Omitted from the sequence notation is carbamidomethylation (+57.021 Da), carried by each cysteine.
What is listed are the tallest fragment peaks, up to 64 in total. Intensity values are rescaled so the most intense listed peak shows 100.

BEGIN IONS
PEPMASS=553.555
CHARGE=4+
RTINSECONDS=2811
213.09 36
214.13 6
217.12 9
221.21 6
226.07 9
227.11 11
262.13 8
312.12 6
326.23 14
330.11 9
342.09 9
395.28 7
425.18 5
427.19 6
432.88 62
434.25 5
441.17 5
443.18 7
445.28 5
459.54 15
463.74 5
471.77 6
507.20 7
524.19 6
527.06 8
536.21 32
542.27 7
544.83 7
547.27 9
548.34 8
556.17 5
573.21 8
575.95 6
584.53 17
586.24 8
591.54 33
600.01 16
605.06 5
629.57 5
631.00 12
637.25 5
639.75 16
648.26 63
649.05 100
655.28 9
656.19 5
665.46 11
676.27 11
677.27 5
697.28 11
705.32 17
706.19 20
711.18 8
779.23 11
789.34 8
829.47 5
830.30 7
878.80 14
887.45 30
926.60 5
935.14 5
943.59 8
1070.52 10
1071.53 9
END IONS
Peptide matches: {"IVILDTFNPQGSHLEIMRK": "99%"}
Mods: none
Formula: C99H163N27O28S
Calculated monoisotopic mass: 2210.1882 Da
Matched intensity: 48%
Backbone bonds with an ion: 13 of 18
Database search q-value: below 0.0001
From protein: Uncharacterized protein YxbB (yxbB, P46326)
Location: 137-155
Species: Bacillus subtilis
Precursor neutral mass: 2210.191 Da
Fragment assignments: y3 434.25 | y4 547.27 | y5 676.27 | y6 789.34 | y6++ 395.28 | y7 926.60 | y7++ 463.74 | y9 1070.52 | y9++ 536.21 | y11++ 648.26 | y11+++ 432.88 | y12++ 705.32 | y13++ 779.23 | y14++ 829.47 | y15+++ 591.54 | y16++ 943.59 | b2 213.09 | b3 326.23 | b6 655.28 | b6-H2O 637.25 | b11++ or y10++ 600.01 | y11-NH3++ or y11-H2O++ 639.75 | y5 isotope 677.27 | y9 isotope 1071.53

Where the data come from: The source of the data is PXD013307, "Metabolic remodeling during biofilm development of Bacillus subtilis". The sample was sourced from Bacillus subtilis subsp. subtilis NCIB 3610 = ATCC 6051 = DSM 10. The sample: strain: NCIB 3610; material: pellicle biofilm cells; time: 32 h. Proteins were cut into peptides with trypsin. Fragmented using HCD. Low-resolution MS/MS; allow 0.5 m/z on fragment masses.